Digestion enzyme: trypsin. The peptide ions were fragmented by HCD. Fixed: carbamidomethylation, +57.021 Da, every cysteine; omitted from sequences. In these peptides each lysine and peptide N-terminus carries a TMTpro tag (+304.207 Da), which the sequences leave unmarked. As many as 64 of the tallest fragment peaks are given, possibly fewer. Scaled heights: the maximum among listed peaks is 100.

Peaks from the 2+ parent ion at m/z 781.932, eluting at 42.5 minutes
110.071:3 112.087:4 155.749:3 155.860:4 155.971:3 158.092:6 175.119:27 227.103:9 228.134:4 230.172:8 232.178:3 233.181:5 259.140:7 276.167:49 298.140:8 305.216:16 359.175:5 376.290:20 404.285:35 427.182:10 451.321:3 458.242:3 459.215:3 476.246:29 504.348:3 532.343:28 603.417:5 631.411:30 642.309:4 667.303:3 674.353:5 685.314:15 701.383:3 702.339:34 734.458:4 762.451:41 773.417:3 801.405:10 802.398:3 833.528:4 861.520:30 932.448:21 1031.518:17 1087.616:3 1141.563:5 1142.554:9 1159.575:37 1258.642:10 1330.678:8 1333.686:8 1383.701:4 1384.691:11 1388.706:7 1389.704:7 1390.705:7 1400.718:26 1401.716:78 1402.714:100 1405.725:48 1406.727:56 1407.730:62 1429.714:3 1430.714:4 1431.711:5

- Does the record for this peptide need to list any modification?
  No, there is none to report.

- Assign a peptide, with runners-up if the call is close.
  VQVMVPEAETR
How sure: 99%

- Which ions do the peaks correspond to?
  175.119 (y1), 276.167 (y2), 476.246 (y4), 702.339 (y6), 801.405 (y7), 932.448 (y8), 1031.518 (y9), 1159.575 (y10), 404.285 (b1), 532.343 (b2), 631.411 (b3), 762.451 (b4), 861.520 (b5), 1087.616 (b7), 158.092 (y1-NH3), 259.140 (y2-NH3), 458.242 (y4-H2O), 459.215 (y4-NH3), 685.314 (y6-NH3), 1141.563 (y10-H2O), 1142.554 (y10-NH3), 376.290 (a1), 504.348 (a2), 603.417 (a3), 734.458 (a4), 833.528 (a5), 773.417 (precursor-NH3^2), 227.103 (int(PE)), 228.134 (int(QV)), 298.140 (int(PEA)), 359.175 (int(QVM)), 427.182 (int(PEAE)), 112.087 (imm(R-NH3)), 305.216 (tag ion)